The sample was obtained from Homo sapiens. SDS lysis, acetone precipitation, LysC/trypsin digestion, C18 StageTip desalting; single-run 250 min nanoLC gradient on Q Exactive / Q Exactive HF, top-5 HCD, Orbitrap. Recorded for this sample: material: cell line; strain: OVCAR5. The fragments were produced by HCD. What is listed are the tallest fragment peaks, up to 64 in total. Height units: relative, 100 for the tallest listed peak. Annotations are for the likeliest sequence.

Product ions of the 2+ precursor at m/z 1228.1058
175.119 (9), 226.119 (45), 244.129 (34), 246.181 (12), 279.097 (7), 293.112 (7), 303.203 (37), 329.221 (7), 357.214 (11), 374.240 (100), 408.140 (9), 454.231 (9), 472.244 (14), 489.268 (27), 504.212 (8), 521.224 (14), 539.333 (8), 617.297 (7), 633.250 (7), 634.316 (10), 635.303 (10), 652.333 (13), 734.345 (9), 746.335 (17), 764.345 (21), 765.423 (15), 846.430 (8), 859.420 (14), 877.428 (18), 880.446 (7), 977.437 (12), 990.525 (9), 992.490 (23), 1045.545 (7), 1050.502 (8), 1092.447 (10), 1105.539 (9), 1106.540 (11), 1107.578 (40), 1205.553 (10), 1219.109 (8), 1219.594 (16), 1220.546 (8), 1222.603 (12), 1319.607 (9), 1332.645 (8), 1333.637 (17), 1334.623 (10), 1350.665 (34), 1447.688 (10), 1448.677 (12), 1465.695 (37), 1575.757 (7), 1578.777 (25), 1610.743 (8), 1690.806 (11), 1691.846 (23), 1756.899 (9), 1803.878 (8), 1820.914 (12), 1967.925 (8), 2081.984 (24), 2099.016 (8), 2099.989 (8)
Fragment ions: y2 = 246.181 | y3 = 303.203 | y4 = 374.240 | y5 = 489.268 | y6 = 652.333 | y7 = 765.423 | y8 = 880.446 | y10 = 1107.578 | y11 = 1222.603 | y12 = 1350.665 | y13 = 1465.695 | y14 = 1578.777 | y15 = 1691.846 | y15++ = 846.430 | y16 = 1820.914 | y17++ = 992.490 | y18 = 2099.016 | y19++ = 1106.540 | b3 = 244.129 | b4 = 357.214 | b5 = 472.244 | b6 = 635.303 | b7 = 764.345 | b8 = 877.428 | b9 = 990.525 | b10 = 1105.539 | b14 = 1575.757 | b15 = 1690.806 | b16 = 1803.878 | b18 = 2081.984 | y6-H2O = 634.316 | y12-H2O = 1332.645 | y12-NH3 = 1333.637 | y13-H2O = 1447.688 | y13-NH3 = 1448.677 | b3-H2O = 226.119 | b5-H2O = 454.231 | b6-H2O = 617.297 | b7-H2O = 746.335 | b8-H2O = 859.420 | a4 = 329.221 | precursor-H2O++ = 1219.109 | precursor-NH3++ = 1219.594 | int. DY = 279.097 | int. YE = 293.112 | int. DYE = 408.140 | int. IDYE = 521.224
Peptide call: GSVIDYELIDQDARDLYDAGVK [0.99]
Chemical formula: C107H167N27O39
Theoretical neutral mass: 2454.1914 Da
Explained intensity: 85%
Backbone bonds with an ion: 17 of 21
From protein: Annexin A2 (ANXA2, P07355)
Organism: Homo sapiens
Order taken from the database: G1-V3, A13-R14, V21-K22